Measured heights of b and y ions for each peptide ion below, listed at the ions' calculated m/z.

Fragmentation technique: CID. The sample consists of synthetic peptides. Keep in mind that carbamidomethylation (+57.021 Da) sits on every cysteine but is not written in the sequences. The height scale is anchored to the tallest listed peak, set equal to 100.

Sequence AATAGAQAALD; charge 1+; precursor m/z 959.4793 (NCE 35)
315.166=1 <b4>
372.188=1 <b5>
389.203=1 <y4>
443.225=2 <b6>
517.262=5 <y5>
571.283=10 <b7>
588.299=1 <y6>
642.321=16 <b8>
645.320=2 <y7>
713.358=36 <b9>
716.357=5 <y8>
817.405=8 <y9>
826.442=100 <b10>
888.442=1 <y10>

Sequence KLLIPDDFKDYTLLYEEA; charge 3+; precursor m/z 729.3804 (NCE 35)
219.098=1 <y2>
234.681=1 <b4^2>
242.186=1 <b2>
283.207=1 <b5^2>
348.140=5 <y3>
355.270=1 <b3>
398.234=1 <b7^2>
468.354=12 <b4>
511.203=17 <y4>
565.407=1 <b5>
593.329=1 <b10^2>
624.288=9 <y5>
674.861=8 <b11^2>
680.434=1 <b6>
696.340=1 <y11^2>
725.385=1 <b12^2>
737.372=1 <y6>
781.927=33 <b13^2>
795.461=2 <b7>
811.367=1 <y13^2>
838.419=100 <y7>
838.469=100 <b14^2>
859.893=2 <y14^2>
916.435=1 <y15^2>
920.001=67 <b15^2>
942.529=1 <b8>
972.977=1 <y16^2>
984.522=61 <b16^2>
1001.483=1 <y8>
1029.520=1 <y17^2>
1049.043=22 <b17^2>
1070.625=1 <b9>
1116.510=1 <y9>
1185.651=1 <b10>
1244.604=1 <y10>
1348.715=1 <b11>
1391.673=1 <y11>
1449.762=1 <b12>

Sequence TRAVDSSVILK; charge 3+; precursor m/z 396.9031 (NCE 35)
147.113=37 <y1>
165.100=1 <b3^2>
187.144=6 <y3^2>
214.634=11 <b4^2>
236.678=18 <y4^2>
258.156=13 <b2>
260.197=15 <y2>
272.148=42 <b5^2>
280.194=9 <y5^2>
315.664=21 <b6^2>
323.710=29 <y6^2>
329.193=6 <b3>
359.180=14 <b7^2>
373.281=100 <y3>
381.224=28 <y7^2>
408.714=23 <b8^2>
428.262=23 <b4>
465.256=16 <b9^2>
466.277=6 <y9^2>
472.349=56 <y4>
521.798=20 <b10^2>
543.289=25 <b5>
544.327=9 <y10^2>
559.381=25 <y5>
630.321=12 <b6>
646.413=44 <y6>
717.353=11 <b7>
761.440=9 <y7>
816.421=3 <b8>
860.509=1 <y8>
929.505=1 <b9>
931.546=1 <y9>

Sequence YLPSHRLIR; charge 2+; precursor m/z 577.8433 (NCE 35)
175.119=11 <y1>
277.155=5 <b2>
279.198=1 <y4^2>
288.203=3 <y2>
347.727=5 <y5^2>
374.207=2 <b3>
391.243=3 <y6^2>
401.287=10 <y3>
434.245=2 <b7^2>
439.770=100 <y7^2>
461.239=2 <b4>
490.787=6 <b8^2>
496.312=10 <y8^2>
557.388=8 <y4>
598.298=1 <b5>
694.447=4 <y5>
754.399=4 <b6>
781.479=3 <y6>
867.484=3 <b7>
878.532=22 <y7>
980.568=33 <b8>
991.616=1 <y8>

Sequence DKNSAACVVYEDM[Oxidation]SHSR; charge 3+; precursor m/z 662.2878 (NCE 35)
200.109=1 <y3^2>
223.106=1 <b4^2>
244.129=6 <b2>
262.151=5 <y2>
294.143=1 <b6^2>
317.142=4 <y5^2>
358.172=5 <b3>
374.158=4 <b7^2>
374.656=4 <y6^2>
399.210=6 <y3>
423.692=2 <b8^2>
439.177=2 <y7^2>
445.204=2 <b4>
473.227=2 <b9^2>
486.242=10 <y4>
516.241=7 <b5>
520.709=19 <y8^2>
554.758=3 <b10^2>
570.243=14 <y9^2>
587.278=25 <b6>
619.280=6 <b11^2>
619.777=7 <y10^2>
633.277=8 <y5>
676.793=2 <b12^2>
699.792=6 <y11^2>
735.311=21 <y12^2>
747.309=5 <b7>
748.304=16 <y6>
750.311=2 <b13^2>
770.830=24 <y13^2>
814.346=48 <y14^2>
846.377=17 <b8>
862.356=22 <b15^2>
871.367=100 <y15^2>
877.347=18 <y7>
905.872=2 <b16^2>
935.415=1 <y16^2>
945.446=9 <b9>
1040.410=24 <y8>
1108.509=2 <b10>
1139.479=6 <y9>
1237.552=1 <b11>
1238.547=3 <y10>
1352.579=2 <b12>
1398.578=1 <y11>
1469.615=1 <y12>
1499.614=1 <b13>
1586.646=1 <b14>
1627.684=1 <y14>

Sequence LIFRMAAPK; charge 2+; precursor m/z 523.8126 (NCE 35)
147.113=1 <y1>
227.175=11 <b2>
244.166=31 <y2>
259.144=5 <y5^2>
315.203=5 <y3>
331.196=1 <b5^2>
337.194=3 <y6^2>
374.244=4 <b3>
386.240=11 <y4>
402.233=13 <b7^2>
410.729=16 <y7^2>
450.760=10 <b8^2>
467.271=16 <y8^2>
517.280=39 <y5>
530.345=7 <b4>
661.385=5 <b5>
673.381=9 <y6>
732.423=18 <b6>
803.460=100 <b7>
820.450=20 <y7>
900.512=7 <b8>
933.534=4 <y8>

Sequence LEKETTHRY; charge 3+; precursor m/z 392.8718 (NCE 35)
182.081=9 <y1>
186.118=1 <b3^2>
238.124=7 <y3^2>
243.134=15 <b2>
288.648=3 <y4^2>
301.163=1 <b5^2>
338.182=30 <y2>
339.172=12 <y5^2>
351.687=3 <b6^2>
371.229=14 <b3>
403.693=2 <y6^2>
420.217=2 <b7^2>
467.741=100 <y7^2>
475.241=17 <y3>
498.267=14 <b8^2>
500.271=3 <b4>
532.262=50 <y8^2>
576.289=3 <y4>
601.319=1 <b5>
677.337=3 <y5>
702.367=1 <b6>
806.379=5 <y6>
839.426=1 <b7>

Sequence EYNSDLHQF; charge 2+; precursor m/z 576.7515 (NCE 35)
166.086=3 <y1>
293.113=8 <b2>
294.145=8 <y2>
330.161=1 <y5^2>
407.156=5 <b3>
430.698=22 <y7^2>
431.204=100 <y3>
494.188=28 <b4>
494.212=28 <b8^2>
512.230=6 <y8^2>
544.288=97 <y4>
609.215=7 <b5>
659.315=87 <y5>
722.299=7 <b6>
746.347=52 <y6>
859.358=4 <b7>
860.390=39 <y7>
987.417=3 <b8>
1023.453=5 <y8>

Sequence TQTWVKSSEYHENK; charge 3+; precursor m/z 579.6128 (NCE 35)
230.114=12 <b2>
261.156=6 <y2>
264.132=1 <y4^2>
331.161=3 <b3>
345.664=4 <y5^2>
390.198=2 <y3>
410.185=1 <y6^2>
416.222=1 <b7^2>
497.217=9 <y8^2>
517.241=2 <b4>
524.259=2 <b9^2>
527.257=5 <y4>
561.265=9 <y9^2>
605.791=1 <b10^2>
610.799=7 <y10^2>
616.309=1 <b5>
674.320=2 <b11^2>
690.321=7 <y5>
703.839=26 <y11^2>
738.841=11 <b12^2>
744.404=2 <b6>
754.362=100 <y12^2>
818.392=3 <y13^2>
819.363=5 <y6>
831.436=1 <b7>
906.395=1 <y7>
918.468=1 <b8>
993.427=3 <y8>
1047.510=2 <b9>
1121.522=1 <y9>
1210.574=1 <b10>
1220.591=1 <y10>

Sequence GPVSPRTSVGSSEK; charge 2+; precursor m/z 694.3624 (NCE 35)
254.150=7 <b3>
276.155=9 <y2>
341.182=13 <b4>
347.174=1 <y7^2>
363.187=24 <y3>
438.235=1 <b5>
441.246=1 <b9^2>
450.219=16 <y4>
469.756=2 <b10^2>
507.241=49 <y5>
513.272=4 <b11^2>
524.275=26 <y10^2>
556.788=1 <b12^2>
567.791=100 <y11^2>
594.336=18 <b6>
606.309=16 <y6>
617.325=10 <y12^2>
621.310=13 <b13^2>
665.852=25 <y13^2>
782.416=15 <b8>
794.389=12 <y8>
881.484=59 <b9>
938.505=30 <b10>
950.490=5 <y9>
1025.537=36 <b11>
1047.543=71 <y10>
1112.569=27 <b12>
1134.575=57 <y11>
1233.643=15 <y12>
1241.612=91 <b13>

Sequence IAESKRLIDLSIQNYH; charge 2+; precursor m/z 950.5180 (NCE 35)
314.171=1 <b3>
319.140=4 <y2>
401.203=1 <b4>
433.183=6 <y3>
456.287=1 <b8^2>
495.238=1 <y8^2>
513.801=1 <b9^2>
529.298=1 <b5>
561.242=5 <y4>
570.343=1 <b10^2>
608.322=1 <y10^2>
613.859=1 <b11^2>
670.401=1 <b12^2>
674.326=9 <y5>
685.399=6 <b6>
686.373=3 <y11^2>
734.430=3 <b13^2>
750.420=3 <y12^2>
761.358=23 <y6>
791.452=11 <b14^2>
793.936=20 <y13^2>
798.483=7 <b7>
858.457=12 <y14^2>
872.983=33 <b15^2>
874.442=69 <y7>
893.976=2 <y15^2>
911.567=26 <b8>
989.469=15 <y8>
1026.594=100 <b9>
1102.553=3 <y9>
1139.678=33 <b10>
1215.637=4 <y10>
1226.710=8 <b11>
1339.794=18 <b12>
1371.738=4 <y11>
1467.853=13 <b13>
1499.833=1 <y12>
1581.896=9 <b14>
1586.865=1 <y13>
1715.907=1 <y14>
1744.959=13 <b15>

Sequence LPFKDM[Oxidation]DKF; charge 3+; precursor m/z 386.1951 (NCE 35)
147.594=1 <y2^2>
166.086=1 <y1>
205.108=1 <y3^2>
211.144=3 <b2>
278.625=1 <y4^2>
294.181=1 <y2>
301.171=1 <b5^2>
336.139=1 <y5^2>
358.213=1 <b3>
374.689=1 <b6^2>
400.186=1 <y6^2>
409.208=1 <y3>
432.202=1 <b7^2>
473.721=21 <y7^2>
486.307=1 <b4>
496.250=1 <b8^2>
522.247=100 <y8^2>
556.244=1 <y4>
601.334=1 <b5>
671.271=1 <y5>
799.365=1 <y6>
863.397=1 <b7>
946.434=1 <y7>

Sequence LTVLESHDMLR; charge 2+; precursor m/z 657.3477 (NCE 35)
215.139=4 <b2>
288.203=4 <y2>
314.207=7 <b3>
336.168=2 <y5^2>
379.684=8 <y6^2>
419.243=25 <y3>
427.292=6 <b4>
444.206=8 <y7^2>
448.230=1 <b8^2>
500.748=47 <y8^2>
513.750=1 <b9^2>
534.270=28 <y4>
550.282=98 <y9^2>
556.334=4 <b5>
570.292=1 <b10^2>
600.806=45 <y10^2>
643.366=16 <b6>
671.329=37 <y5>
758.361=100 <y6>
780.425=7 <b7>
887.404=99 <y7>
895.452=20 <b8>
1000.488=58 <y8>
1026.492=6 <b9>
1099.556=21 <y9>
1139.577=11 <b10>
1200.604=2 <y10>